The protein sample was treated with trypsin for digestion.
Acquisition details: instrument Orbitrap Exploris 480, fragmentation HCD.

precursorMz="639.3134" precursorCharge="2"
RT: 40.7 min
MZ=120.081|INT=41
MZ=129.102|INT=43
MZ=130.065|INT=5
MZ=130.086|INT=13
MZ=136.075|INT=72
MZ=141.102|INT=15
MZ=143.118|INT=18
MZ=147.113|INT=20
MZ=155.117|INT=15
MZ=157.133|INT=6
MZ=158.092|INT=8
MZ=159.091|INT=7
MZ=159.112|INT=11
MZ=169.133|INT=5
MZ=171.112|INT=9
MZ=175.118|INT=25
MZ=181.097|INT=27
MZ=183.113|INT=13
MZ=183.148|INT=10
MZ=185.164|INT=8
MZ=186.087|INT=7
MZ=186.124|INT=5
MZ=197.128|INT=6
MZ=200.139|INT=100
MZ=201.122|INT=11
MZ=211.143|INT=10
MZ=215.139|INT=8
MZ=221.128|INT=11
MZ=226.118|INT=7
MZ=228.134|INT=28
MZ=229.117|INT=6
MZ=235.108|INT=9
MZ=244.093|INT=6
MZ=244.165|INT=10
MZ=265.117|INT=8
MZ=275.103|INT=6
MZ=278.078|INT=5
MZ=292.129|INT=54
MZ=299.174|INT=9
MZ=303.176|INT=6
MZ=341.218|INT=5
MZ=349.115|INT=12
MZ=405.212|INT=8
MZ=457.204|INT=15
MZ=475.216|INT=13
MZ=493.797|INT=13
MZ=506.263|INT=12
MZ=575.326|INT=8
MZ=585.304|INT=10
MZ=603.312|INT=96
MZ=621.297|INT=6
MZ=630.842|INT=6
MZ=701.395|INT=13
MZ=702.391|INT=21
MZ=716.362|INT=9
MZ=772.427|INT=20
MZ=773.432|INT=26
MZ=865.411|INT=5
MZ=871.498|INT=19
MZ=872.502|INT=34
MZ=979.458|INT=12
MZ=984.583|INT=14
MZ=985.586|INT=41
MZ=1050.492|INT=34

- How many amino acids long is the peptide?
  11 residues.

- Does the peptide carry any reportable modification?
  Yes, this peptide carries dioxidation on M5.

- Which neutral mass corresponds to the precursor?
  Evaluating 2 × (m/z − 1.00728) gives 1276.612 Da.

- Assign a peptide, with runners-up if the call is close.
  1. NIANM(+31.99)VPPFDK: probable

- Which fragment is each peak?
  120.08,imm(F)
129.10,y1-H2O
130.09,y1-NH3
147.11,y1
200.14,a2
228.13,b2
299.17,b3
349.12,int(ANM(+31.99))
506.26,y4
585.30,y5-H2O
603.31,y5
702.39,y6
865.41,y7
979.46,y8
1050.49,y9

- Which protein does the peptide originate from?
  Beta carbonic anhydrase 1, chloroplastic (BCA1, P27140), residues 190 to 200; it is shared, with other genes numbering 8.

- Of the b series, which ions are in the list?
  b2 and b3.

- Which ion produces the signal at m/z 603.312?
  m/z 603.312 is y5: the last 5 residues (PPFDK), charge 1+.

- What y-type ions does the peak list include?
  y1, y4, y5, y6, y7, y8 and y9.